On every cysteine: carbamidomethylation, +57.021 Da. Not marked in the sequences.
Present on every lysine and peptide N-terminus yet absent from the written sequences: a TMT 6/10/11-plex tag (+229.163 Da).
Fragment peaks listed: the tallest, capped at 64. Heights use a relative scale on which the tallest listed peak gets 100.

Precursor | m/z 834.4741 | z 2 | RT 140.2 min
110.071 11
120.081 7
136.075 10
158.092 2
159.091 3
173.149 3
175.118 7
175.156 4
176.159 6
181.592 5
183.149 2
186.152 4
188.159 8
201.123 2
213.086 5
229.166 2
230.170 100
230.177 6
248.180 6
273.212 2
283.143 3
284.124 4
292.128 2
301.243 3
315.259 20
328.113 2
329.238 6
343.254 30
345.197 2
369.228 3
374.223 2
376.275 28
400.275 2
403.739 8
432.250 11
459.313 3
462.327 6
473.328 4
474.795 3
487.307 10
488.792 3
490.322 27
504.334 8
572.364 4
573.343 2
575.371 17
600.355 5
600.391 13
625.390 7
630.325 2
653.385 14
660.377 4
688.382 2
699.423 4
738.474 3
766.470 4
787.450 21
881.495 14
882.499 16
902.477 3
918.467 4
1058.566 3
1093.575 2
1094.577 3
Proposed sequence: LFYLDPDAQK, firm
Chemical formula: C73[13C]8H124N14[15N]2O21
Calculated mass: 1666.9336 Da
Precursor mass error: +0.0 ppm
Cleavages seen: 8 of 9
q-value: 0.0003
Order not shown by the fragments: P6-D7
Peak labels: 120.081 [immonium F], 136.075 [immonium Y], 213.086 [internal-DP], 230.170 [whole tag], 284.124 [internal-PDA], 315.259 [a1], 328.113 [internal-DPD], 343.254 [b1], 376.275 [y1], 462.327 [a2], 487.307 [y2-NH3], 490.322 [b2], 504.334 [y2], 575.371 [y3], 625.390 [a3], 653.385 [b3], 738.474 [a4], 766.470 [b4], 787.450 [y5], 881.495 [b5], 882.499 [b5 M+1], 902.477 [y6], 1093.575 [b7]

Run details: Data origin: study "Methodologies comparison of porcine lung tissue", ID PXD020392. The sample material stems from Sus scrofa domesticus. Recorded for this sample: material: lung tissue; tmt mix: control and hydrogen sulfide inhalation lung samples; fraction: fraction 4. The protease here was trypsin. Fragmentation by HCD; spectra measured on Orbitrap Fusion Lumos.